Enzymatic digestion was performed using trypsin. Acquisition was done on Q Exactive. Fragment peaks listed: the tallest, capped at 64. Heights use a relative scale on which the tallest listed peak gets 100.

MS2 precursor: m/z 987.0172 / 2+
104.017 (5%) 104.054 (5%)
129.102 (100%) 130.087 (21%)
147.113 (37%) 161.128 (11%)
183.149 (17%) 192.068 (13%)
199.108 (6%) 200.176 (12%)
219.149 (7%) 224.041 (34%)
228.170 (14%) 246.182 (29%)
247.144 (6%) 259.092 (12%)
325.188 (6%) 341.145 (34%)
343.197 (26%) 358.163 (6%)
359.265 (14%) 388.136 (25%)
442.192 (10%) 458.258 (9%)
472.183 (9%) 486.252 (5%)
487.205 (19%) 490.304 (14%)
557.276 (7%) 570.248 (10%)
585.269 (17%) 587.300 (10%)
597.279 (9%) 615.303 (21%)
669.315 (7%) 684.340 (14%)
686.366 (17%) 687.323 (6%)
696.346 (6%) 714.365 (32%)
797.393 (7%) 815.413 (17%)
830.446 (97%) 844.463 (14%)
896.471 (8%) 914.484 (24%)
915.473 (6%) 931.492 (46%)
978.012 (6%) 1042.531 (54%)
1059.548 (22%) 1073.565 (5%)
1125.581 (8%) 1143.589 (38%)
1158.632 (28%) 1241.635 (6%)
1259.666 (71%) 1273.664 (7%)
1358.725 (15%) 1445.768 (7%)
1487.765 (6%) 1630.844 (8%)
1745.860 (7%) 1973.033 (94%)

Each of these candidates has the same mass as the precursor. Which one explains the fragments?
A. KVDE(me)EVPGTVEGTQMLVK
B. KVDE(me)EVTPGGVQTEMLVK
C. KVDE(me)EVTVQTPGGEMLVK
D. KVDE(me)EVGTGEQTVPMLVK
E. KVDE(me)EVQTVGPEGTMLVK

Answer: C
Matched b and y ions: 14 for A, 17 for B, 22 for C, 14 for D and 16 for E.

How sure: 85%
Fragment annotation:
| m/z | ion |
|---|---|
| 129.102 | y1-H2O |
| 830.446 | y8 |
| 1973.033 | prec |
| 1259.666 | y12 |
| 1042.531 | b9 |
| 931.492 | y9 |
| 1143.589 | b10 |
| 147.113 | y1 |
| 341.145 | internal PGGE |
| 714.365 | b6 |
| 246.182 | y2 |
| 1158.632 | y11 |
| 343.197 | b3 |
| 388.136 | internal DE(me)E |
| 914.484 | b8 |
| 1059.548 | y10 |
| 615.303 | b5 |
| 130.087 | y1-NH3 |
| 487.205 | internal VDE(me)E |
| 585.269 | internal PGGEML |
| 815.413 | b7 |
| 1358.725 | y13 |
| 359.265 | y3 |
| 490.304 | y4 |
| 228.170 | b2 |
| 259.092 | internal DE(me) |
| 200.176 | a2 |
| 587.300 | a5 |
| 472.183 | internal PGGEM |
| 458.258 | a4 |
| 1630.844 | y15 |
| 896.471 | b8-H2O |
| 1125.581 | b10-H2O |
| 1745.860 | y16 |
| 1487.765 | y14 |
| 199.108 | internal TP |
| 978.012 | prec-H2O^2 |
| 325.188 | b3-H2O |
| 358.163 | internal VDE(me) |
| 486.252 | b4 |
| 104.054 | Imm-M |